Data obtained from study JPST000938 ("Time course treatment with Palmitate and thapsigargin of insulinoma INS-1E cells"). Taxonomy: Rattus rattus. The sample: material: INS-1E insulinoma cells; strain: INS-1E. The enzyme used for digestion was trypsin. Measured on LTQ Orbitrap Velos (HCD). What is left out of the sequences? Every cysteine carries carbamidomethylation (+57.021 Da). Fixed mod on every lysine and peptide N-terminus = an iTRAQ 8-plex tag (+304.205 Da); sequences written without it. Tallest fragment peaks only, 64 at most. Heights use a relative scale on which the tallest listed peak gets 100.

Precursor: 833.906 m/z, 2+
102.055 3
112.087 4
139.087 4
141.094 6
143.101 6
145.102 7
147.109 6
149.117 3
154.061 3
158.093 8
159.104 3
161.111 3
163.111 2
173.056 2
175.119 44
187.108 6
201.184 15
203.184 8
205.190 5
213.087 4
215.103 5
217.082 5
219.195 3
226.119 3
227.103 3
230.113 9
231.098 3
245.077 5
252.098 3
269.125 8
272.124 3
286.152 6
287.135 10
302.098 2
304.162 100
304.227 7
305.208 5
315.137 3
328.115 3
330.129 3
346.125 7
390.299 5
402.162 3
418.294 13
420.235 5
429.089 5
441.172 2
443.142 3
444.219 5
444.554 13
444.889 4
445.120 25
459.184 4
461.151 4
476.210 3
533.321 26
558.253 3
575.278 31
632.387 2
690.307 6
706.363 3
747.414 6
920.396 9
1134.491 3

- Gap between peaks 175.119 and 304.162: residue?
  Peak-to-peak difference 129.043; matches glutamate (E), residue mass 129.043.

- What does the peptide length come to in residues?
  12 amino acid residues.

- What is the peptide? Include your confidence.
  IDVDTEDVGDER
Conf.: 0.99

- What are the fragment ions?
  304.162 y2, 175.119 y1, 575.278 y5, 533.321 b2, 418.294 b1, 287.135 y2-NH3, 920.396 y8, 158.093 y1-NH3, 346.125 internal DTE, 187.108 internal DV-CO, 286.152 y2-H2O, 747.414 b4, 690.307 y6, 305.208 intact tag, 217.082 internal DT, 215.103 internal DV, 390.299 a1, 245.077 internal ED, 459.184 y4-NH3, 461.151 internal DTED, 112.087 R-NH3 immonium, 213.087 internal TE-H2O, 272.124 internal DVG, 328.115 internal DTE-H2O, 402.162 y3-NH3, 558.253 y5-NH3, 476.210 y4, 231.098 internal TE, 1134.491 y10, 330.129 internal DVD, 102.055 E immonium, 632.387 b3, 302.098 internal GDE, 173.056 internal GD

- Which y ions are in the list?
  y1, y2, y4, y5, y6, y8 and y10.

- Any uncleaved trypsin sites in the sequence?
  It has none.